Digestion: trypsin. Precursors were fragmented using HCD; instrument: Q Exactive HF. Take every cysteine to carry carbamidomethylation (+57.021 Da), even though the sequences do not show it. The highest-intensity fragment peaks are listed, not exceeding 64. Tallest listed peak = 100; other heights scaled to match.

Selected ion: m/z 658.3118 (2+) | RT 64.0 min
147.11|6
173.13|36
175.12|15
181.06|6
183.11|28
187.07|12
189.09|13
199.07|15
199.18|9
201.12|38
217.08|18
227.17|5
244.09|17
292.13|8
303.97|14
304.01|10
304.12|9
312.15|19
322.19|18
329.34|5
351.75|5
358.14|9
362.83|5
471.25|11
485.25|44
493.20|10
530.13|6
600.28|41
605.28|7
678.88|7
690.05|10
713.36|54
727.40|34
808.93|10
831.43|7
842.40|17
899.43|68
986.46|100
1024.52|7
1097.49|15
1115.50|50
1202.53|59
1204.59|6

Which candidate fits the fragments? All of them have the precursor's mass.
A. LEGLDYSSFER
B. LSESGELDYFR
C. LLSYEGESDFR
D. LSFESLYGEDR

Choice B (LSESGELDYFR).

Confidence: 99%
Fragment annotation: y1 +R at 175.12, y2 +F at 322.19, y3 +Y at 485.25, y4 +D at 600.28, y5 +L at 713.36, y6 +E at 842.40, y7 +G at 899.43, y8 +S at 986.46, y9 +E at 1115.50, y10 +S at 1202.53, b2 +LS at 201.12, y9-H2O at 1097.49, b2-H2O at 183.11, b3-H2O at 312.15, a2 at 173.13, int. GE at 187.07, int. SE-CO at 189.09, int. SE-H2O at 199.07, int. SE at 217.08, int. SES at 304.12